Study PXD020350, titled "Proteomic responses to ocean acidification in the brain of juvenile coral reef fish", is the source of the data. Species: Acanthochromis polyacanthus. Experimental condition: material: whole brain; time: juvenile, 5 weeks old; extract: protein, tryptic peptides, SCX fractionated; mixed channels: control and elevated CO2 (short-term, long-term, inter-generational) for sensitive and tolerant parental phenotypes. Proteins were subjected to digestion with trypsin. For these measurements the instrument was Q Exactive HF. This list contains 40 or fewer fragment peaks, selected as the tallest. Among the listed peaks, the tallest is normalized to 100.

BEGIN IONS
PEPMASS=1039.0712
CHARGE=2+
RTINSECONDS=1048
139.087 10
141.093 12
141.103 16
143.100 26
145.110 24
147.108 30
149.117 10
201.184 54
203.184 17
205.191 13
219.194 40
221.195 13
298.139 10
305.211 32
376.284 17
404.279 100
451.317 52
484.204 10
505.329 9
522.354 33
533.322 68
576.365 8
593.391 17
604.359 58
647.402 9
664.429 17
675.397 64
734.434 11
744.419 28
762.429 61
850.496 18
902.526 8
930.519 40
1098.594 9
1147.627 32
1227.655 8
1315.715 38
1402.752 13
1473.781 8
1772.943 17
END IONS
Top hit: [iTRAQ8plex]-VEAASPAPAEGEAAAK[iTRAQ8plex] - very strong
Mods: an iTRAQ 8-plex tag on the N-terminus and an iTRAQ 8-plex tag on K16 | Elemental formula: C76[13C]14H149N23[15N]2O30 | Calculated mass: 2076.1313 Da | Mass error: -1.6 ppm | Intensity explained: 72% | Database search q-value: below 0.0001
Fragment annotation: int(PAE) (298.139), tag ion (305.211), a1 (376.284), b1 (404.279), y1 (451.317), int(PAEGE) (484.204), a2 (505.329), y2 (522.354), b2 (533.322), a3 (576.365), y3 (593.391), b3 (604.359), y4-17 (647.402), y4 (664.429), b4 (675.397), a5 (734.434), b5-18 (744.419), b5 (762.429), y6 (850.496), a7 (902.526), b7 (930.519), y9 (1147.627), b10 (1227.655), y11 (1315.715), y12 (1402.752), y13 (1473.781)